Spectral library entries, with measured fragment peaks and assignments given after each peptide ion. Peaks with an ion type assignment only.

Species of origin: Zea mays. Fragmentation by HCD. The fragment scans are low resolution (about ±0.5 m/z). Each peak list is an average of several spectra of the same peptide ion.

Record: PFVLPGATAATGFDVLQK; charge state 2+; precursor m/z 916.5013
• 217.2 26.32 a2
• 245.1 80.32 b2
• 344.3 100.00 b3
• 388.3 6.06 y3
• 429.4 14.54 a4
• 457.3 14.86 b4
• 487.4 7.44 y4
• 688.6 10.71 y14(2+)
• 806.6 8.80 y7
• 889.5 12.89 y8-18
• 978.7 7.29 y9
• 979.7 5.43 y9 M+1
• 1049.7 6.97 y10
• 1150.7 8.58 y11
• 1151.6 5.39 y11 M+1
• 1278.8 6.15 y13
• 1357.8 6.49 y14-18
• 1375.9 69.43 y14
• 1376.8 51.22 y14 M+1
Confidence: secure

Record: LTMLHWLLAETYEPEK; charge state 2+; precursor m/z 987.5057
• 110.2 13.45 immonium H
• 215.1 14.93 b2
• 258.1 14.71 y2-18
• 328.1 27.40 b3-18
• 373.1 100.00 y3
• 431.2 7.46 a4
• 484.2 21.30 y4-18 or y8(2+)
• 502.2 8.77 y4
• 568.3 23.79 a5
• 596.3 34.20 b5
• 665.3 8.70 y5
• 766.4 14.34 y6
• 782.4 29.34 b6
• 783.4 14.66 b6 M+1
• 895.4 32.28 b7 or y7
• 966.4 22.14 y8
• 967.4 7.50 y8 M+1
• 1008.5 15.99 b8
• 1009.4 10.18 b8 M+1
• 1079.5 28.53 y9
• 1080.5 20.15 y9 M+1
• 1192.6 27.64 y10
• 1193.6 19.44 y10 M+1
• 1378.6 28.43 y11
• 1379.7 27.37 y11 M+1
• 1515.7 12.81 y12
• 1516.7 10.95 y12 M+1
• 1601.8 11.16 b13
• 1602.8 10.82 b13 M+1
Confidence: secure

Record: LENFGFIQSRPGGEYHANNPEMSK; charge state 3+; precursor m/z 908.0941
• 136.0 23.10 immonium Y
• 147.1 22.01 y1
• 215.3 31.99 a2
• 234.2 22.77 y2
• 243.1 47.51 b2
• 357.3 29.71 b3
• 591.4 23.54 y5
• 705.6 22.07 y6 or b19-18(3+)
• 766.9 21.28 b14(2+)
• 890.6 48.31 y8
• 891.5 19.11 y8 M+1
• 951.9 32.59 y17(2+)
• 1008.0 46.73 y18(2+)
• 1081.7 30.74 y19(2+)
• 1110.3 100.00 y20(2+)
• 1183.7 36.82 y21(2+)
• 1240.8 61.77 y22(2+)
Confidence: secure